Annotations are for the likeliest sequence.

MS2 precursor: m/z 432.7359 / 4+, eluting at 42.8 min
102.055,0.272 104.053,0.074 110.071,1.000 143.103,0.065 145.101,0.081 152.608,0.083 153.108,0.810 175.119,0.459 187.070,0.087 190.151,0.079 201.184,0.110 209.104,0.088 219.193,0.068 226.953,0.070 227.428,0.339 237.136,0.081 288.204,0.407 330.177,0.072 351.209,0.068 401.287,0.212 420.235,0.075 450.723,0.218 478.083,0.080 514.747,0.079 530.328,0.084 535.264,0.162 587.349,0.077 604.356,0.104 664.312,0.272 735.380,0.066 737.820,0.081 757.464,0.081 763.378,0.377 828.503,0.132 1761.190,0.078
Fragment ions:
  175.119 y(1) +R
  288.204 y(2) +L
  401.287 y(3) +L
  530.328 y(4) +E
  587.349 y(5) +G
  757.464 y(7) +GL
  828.503 y(8) +A
  420.235 b(1) +[iTRAQ8plex]-D
  535.264 b(2) +D
  664.312 b(3) +E
  763.378 b(4) +V
  450.723 b(5)^2 +H
  514.747 b(7)^2 +AG
  735.380 a(4)
  187.070 int GE
  209.104 int HA
  237.136 int VH
  102.055 imm(E)
  110.071 imm(H)
Sequence: [iTRAQ8plex]-DDEVHAGLGELLR, 99%
Share of listed intensity explained: 65%
Bond coverage: 12 of 12
Observed mass: 1726.914 Da

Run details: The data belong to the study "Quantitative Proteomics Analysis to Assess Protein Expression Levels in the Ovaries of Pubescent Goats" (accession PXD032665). Taxon: Capra hircus. Sample conditions: strain: Anhui white goat; material: ovary; itraq mix: prepubertal and pubertal ovaries. The peptides come from proteins digested with trypsin. The mass spectrometer was Q Exactive HF.